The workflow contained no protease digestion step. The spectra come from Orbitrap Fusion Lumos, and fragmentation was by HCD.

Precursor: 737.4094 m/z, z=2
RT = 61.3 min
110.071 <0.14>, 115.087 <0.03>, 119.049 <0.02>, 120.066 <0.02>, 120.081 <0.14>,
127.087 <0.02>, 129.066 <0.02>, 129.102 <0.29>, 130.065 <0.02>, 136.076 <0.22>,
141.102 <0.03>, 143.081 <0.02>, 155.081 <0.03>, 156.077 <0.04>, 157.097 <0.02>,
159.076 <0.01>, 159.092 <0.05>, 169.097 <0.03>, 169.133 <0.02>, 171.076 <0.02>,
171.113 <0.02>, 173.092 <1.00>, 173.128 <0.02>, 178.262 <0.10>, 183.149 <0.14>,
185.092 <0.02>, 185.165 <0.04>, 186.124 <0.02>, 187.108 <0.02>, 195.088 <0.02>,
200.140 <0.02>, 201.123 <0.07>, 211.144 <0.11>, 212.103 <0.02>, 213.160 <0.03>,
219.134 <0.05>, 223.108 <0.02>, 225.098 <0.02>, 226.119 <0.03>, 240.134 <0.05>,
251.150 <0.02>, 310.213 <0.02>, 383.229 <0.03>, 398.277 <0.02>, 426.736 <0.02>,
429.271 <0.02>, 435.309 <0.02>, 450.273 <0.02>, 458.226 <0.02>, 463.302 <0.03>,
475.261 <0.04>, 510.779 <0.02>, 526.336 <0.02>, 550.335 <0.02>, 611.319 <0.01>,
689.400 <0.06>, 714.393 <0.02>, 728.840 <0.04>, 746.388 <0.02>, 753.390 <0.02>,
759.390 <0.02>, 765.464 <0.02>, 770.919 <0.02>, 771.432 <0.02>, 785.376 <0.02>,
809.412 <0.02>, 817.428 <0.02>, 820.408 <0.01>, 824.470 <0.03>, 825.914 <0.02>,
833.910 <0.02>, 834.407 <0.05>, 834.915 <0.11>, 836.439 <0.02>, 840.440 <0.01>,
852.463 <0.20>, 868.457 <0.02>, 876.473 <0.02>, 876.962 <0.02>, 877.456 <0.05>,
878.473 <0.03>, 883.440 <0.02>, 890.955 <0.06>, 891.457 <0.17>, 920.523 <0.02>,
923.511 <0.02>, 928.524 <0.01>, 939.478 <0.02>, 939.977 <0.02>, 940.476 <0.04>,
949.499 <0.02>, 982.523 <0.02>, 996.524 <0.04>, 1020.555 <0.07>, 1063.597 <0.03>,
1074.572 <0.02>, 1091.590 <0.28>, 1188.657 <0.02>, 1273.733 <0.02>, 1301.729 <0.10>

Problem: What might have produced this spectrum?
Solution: {"KGVIQYYPAAPLPG": "near certain, 99%"}

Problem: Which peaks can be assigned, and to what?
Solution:
173.092: y2
383.229: y4
186.124: b2
398.277: b4
526.336: b5
689.400: b6
852.463: b7
426.736: b7++
475.261: b8++
1020.555: b9
510.779: b9++
1091.590: b10
1301.729: b12
155.081: y2-H2O
169.097: b2-NH3
1074.572: b10-NH3
824.470: a7
1063.597: a10
1273.733: a12
115.087: internal AA-CO
129.102: internal GV-CO
143.081: internal AA
157.097: internal GV
183.149: internal PL-CO
185.165: internal VI-CO
211.144: internal PL
213.160: internal VI
240.134: internal PAA
450.273: internal PAAPL
136.076: imm. Y